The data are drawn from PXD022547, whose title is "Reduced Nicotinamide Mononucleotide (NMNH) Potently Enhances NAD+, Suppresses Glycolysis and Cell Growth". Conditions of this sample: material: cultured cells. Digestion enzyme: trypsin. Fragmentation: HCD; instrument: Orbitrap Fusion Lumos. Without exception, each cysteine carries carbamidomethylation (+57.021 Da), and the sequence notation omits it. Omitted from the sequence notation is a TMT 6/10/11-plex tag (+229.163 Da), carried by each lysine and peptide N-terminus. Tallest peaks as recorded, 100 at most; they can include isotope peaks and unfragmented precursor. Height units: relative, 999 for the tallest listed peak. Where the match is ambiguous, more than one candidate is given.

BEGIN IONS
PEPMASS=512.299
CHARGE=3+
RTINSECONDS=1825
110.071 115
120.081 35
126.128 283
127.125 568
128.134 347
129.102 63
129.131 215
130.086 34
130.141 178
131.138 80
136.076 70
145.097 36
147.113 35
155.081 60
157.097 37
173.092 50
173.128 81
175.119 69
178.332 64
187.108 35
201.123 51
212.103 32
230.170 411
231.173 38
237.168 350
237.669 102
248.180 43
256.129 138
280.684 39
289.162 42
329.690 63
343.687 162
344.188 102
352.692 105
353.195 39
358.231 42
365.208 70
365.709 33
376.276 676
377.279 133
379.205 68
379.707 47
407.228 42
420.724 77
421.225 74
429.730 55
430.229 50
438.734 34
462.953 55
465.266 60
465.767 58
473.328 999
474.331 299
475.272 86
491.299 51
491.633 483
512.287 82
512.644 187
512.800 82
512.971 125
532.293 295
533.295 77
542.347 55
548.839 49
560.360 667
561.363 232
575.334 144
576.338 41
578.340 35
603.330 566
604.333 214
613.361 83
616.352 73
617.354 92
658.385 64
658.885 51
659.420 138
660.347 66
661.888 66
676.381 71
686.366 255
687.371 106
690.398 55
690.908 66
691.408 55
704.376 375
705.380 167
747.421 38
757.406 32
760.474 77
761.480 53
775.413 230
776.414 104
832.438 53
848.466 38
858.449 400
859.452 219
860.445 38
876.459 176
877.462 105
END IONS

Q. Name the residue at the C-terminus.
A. K, that is, lysine.

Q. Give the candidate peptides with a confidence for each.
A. SGTGATATVSPK, high, 99%

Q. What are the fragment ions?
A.
m/z 126.128: reporter
m/z 127.125: reporter
m/z 128.134: reporter
m/z 129.131: reporter
m/z 130.141: reporter
m/z 131.138: reporter
m/z 145.097: AT-CO internal
m/z 155.081: AT-H2O internal
m/z 173.092: AT internal
m/z 173.128: TV-CO internal
m/z 187.108: VS internal
m/z 201.123: TV internal
m/z 230.170: cleaved tag
m/z 231.173: cleaved tag iso1
m/z 237.168: y(2)++
m/z 237.669: y(2)++ iso1
m/z 280.684: y(3)++
m/z 376.276: y(1)
m/z 377.279: y(1) iso1
m/z 473.328: y(2)
m/z 474.331: y(2) iso1
m/z 475.272: b(3)
m/z 532.293: b(4)
m/z 533.295: b(4) iso1
m/z 542.347: y(3)-H2O
m/z 560.360: y(3)
m/z 561.363: y(3) iso1
m/z 575.334: a(5)
m/z 576.338: a(5) iso1
m/z 603.330: b(5)
m/z 604.333: b(5) iso1
m/z 676.381: a(6)
m/z 686.366: b(6)-H2O
m/z 687.371: b(6)-H2O iso1
m/z 704.376: b(6)
m/z 705.380: b(6) iso1
m/z 747.421: a(7)
m/z 757.406: b(7)-H2O
m/z 760.474: y(5)
m/z 761.480: y(5) iso1
m/z 775.413: b(7)
m/z 776.414: b(7) iso1
m/z 848.466: a(8)
m/z 858.449: b(8)-H2O
m/z 859.452: b(8)-H2O iso1
m/z 876.459: b(8)
m/z 877.462: b(8) iso1

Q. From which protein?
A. Actin-histidine N-methyltransferase (SETD3, Q86TU7), residues 12 to 23.

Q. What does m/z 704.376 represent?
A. m/z 704.376 is labelled b(6), which refers to the first 6 residues (SGTGAT), charge 1+.

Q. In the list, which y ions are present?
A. y1, y2, y3 and y5.